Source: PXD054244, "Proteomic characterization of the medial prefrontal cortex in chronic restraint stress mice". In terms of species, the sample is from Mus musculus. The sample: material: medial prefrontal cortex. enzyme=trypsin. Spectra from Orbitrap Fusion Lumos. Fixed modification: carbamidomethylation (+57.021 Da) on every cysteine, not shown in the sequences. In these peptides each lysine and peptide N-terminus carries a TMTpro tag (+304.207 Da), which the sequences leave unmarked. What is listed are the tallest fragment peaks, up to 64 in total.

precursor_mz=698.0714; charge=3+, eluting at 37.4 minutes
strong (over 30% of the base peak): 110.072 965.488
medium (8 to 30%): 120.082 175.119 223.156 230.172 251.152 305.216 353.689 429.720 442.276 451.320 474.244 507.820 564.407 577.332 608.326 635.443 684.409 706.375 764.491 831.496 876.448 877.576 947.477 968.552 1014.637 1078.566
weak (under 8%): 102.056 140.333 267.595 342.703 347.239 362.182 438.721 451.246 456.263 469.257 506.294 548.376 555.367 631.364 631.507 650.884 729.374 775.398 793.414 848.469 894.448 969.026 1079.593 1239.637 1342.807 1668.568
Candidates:
* SNAESTAIHLEALK (prob. 0.99)
Modified residues: only the fixed ones
Precursor error: +4.9 ppm
Explained intensity: 64%
Bonds covered: 12 of 13
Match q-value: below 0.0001
Protein: Nesprin-1 (Syne1, Q6ZWR6)
Observed mass: 2091.192 Da
Residues the ladder does not order: S1-N2
Marked peaks:
immonium E	102.056
immonium H	110.072
int. IH-CO	223.156
int. IH	251.152
intact tag	305.216
y1+	451.320
b2+	506.294
y6++	507.820
y7-H2O++	555.367
y2+	564.407
b3+	577.332
b9++	608.326
y3+	635.443
b4+	706.375
b11++	729.374
y4+	764.491
b5-H2O+	775.398
b5+	793.414
b6-H2O+	876.448
y5+	877.576
b6+	894.448
b7-H2O+	947.477
b7+	965.488
y6+	1014.637
b8+	1078.566